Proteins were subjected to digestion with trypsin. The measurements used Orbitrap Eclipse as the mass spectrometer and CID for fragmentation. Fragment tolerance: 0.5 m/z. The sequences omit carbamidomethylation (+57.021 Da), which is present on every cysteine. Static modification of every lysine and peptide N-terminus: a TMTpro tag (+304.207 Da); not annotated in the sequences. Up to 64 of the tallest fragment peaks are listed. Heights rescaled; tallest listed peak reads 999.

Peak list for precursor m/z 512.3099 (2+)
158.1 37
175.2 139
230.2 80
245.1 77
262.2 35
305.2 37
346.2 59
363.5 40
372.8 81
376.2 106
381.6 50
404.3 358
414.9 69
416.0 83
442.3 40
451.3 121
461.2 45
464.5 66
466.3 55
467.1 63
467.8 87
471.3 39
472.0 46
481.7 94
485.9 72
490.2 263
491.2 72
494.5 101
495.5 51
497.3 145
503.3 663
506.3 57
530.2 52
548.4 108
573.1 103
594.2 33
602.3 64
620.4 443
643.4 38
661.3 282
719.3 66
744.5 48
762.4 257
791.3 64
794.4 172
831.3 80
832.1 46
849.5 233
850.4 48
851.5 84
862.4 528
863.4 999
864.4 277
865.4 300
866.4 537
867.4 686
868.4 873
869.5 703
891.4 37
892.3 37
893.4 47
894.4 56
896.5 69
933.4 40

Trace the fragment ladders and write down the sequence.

At charge 2+, a precursor m/z of 512.3099 gives a neutral mass of 1022.605 Da.

Reading from the C-terminal end, the y series starts at water plus a proton (19.018):
y1 175.2: +156.2 = R
y2 262.2: +87.0 = S
y ion 620.4: +358.2 = an unresolved gap
Last y ion to whole peptide (MH+): 403.2 = V with the terminal +304.21

Take a proton (1.007) as the start and read the b series from the N-terminus:
b1 404.3: +403.3 = V with the terminal +304.21
b3 548.4: +144.1 = a gap that may be G + S (this step gives no order)
b4 661.3: +112.9 = L/I
b5 762.4: +101.1 = T
b6 849.5: +87.1 = S
The last b ion falls 156.1 short of MH+ minus water, which corresponds to R

Sequence with mass gaps: V(144.1 Da)LTSR. L = Leu or Ile.

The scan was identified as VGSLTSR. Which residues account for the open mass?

144.1 = GS (calculated 144.053)
The peptide's calculated mass is 1022.604 Da.

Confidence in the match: 98%
Annotated peaks: 175.2 -> y1, 262.2 -> y2, 620.4 -> y6, 404.3 -> b1, 548.4 -> b3, 661.3 -> b4, 762.4 -> b5, 849.5 -> b6, 158.1 -> y1-NH3, 245.1 -> y2-NH3, 346.2 -> y3-NH3, 602.3 -> y6-H2O, 530.2 -> b3-H2O, 643.4 -> b4-H2O, 744.5 -> b5-H2O, 376.2 -> a1, 503.3 -> prec-H2O²⁺, 850.4 -> b6+i